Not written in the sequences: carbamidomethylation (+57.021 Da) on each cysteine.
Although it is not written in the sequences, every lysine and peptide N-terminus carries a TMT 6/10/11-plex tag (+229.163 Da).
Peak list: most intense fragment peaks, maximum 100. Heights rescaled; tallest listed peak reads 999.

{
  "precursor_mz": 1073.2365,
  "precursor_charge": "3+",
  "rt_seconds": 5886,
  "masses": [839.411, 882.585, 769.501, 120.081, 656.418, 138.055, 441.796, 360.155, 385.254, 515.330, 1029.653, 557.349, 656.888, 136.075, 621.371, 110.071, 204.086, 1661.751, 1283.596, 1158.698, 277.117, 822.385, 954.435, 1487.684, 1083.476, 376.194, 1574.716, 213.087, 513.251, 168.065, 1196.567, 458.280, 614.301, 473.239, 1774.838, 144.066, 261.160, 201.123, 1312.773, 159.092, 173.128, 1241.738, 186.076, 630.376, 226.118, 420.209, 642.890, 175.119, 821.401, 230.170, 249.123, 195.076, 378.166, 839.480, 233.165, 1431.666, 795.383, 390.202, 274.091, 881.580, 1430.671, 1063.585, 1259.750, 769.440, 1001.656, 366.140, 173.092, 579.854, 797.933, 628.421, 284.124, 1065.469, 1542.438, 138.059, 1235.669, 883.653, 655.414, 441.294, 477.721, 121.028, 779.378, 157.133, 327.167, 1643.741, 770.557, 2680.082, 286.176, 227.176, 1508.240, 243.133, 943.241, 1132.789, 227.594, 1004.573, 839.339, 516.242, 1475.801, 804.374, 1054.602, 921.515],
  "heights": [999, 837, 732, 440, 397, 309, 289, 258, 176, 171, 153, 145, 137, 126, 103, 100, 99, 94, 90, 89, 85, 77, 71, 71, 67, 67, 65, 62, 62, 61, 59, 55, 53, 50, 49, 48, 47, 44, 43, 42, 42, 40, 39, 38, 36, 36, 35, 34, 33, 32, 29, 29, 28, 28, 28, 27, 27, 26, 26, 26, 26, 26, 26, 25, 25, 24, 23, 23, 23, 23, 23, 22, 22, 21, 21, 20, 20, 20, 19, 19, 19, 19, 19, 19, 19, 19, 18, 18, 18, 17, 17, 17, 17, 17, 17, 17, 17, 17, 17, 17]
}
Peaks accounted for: 839.41 is y7, 882.59 is b6, 769.50 is b5, 120.08 is immonium F, 656.42 is b4, 360.16 is internal-FET-18, 1029.65 is b7, 557.35 is b3, 110.07 is immonium H, 1661.75 is y15, 1283.60 is y11, 1158.70 is b8, 277.12 is internal-FE, 822.39 is y7-17, 954.44 is y8, 1487.68 is y13, 1083.48 is y9, 376.19 is y3, 1574.72 is y14, 213.09 is internal-DP, 513.25 is y4, 1196.57 is y10, 458.28 is b2, 614.30 is y5, 1774.84 is y16, 261.16 is internal-LF, 201.12 is internal-LS, 1312.77 is b10-18, 173.13 is internal-LS-28, 1241.74 is b9-18, 226.12 is internal-PQ, 420.21 is y7^2+, 175.12 is y1, 821.40 is y7-18, 230.17 is cleaved tag, 249.12 is internal-FE-28, 378.17 is internal-FET, 233.17 is internal-LF-28, 1431.67 is y12 M+1, 390.20 is internal-LFE, 1430.67 is y12, 1259.75 is b9, 1001.66 is a7, 173.09 is internal-TA, 628.42 is a4, 1065.47 is y9-18, 477.72 is y8^2+, 327.17 is internal-PQT, 1643.74 is y15-18, 286.18 is internal-TAL, 227.18 is internal-LL, 243.13 is internal-LE
Candidate peptides:
- DLVVLLFETALLSSGFSLEDPQTHSNR: secure, 99%
Elemental formula: C141[13C]4H230N35[15N]O46
Theoretical neutral mass: 3216.6869 Da
Precursor mass error: +0.2 ppm
Matched intensity: 71%
Cleavages seen: 22 of 26
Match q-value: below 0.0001
Protein match: Heat shock protein HSP 90-beta (Hsp90ab1, P11499)
Measured neutral mass: 3216.688 Da
Order not shown by the fragments: D1-L2, A10-L11, P21-Q22, S25-N26

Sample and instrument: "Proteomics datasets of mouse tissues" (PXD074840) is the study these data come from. Sample from Mus musculus. Sample conditions: strain: C57BL/6N; sex: male and female mixed in TMT set. Digested with trypsin. Acquired on Orbitrap Exploris 240 with HCD.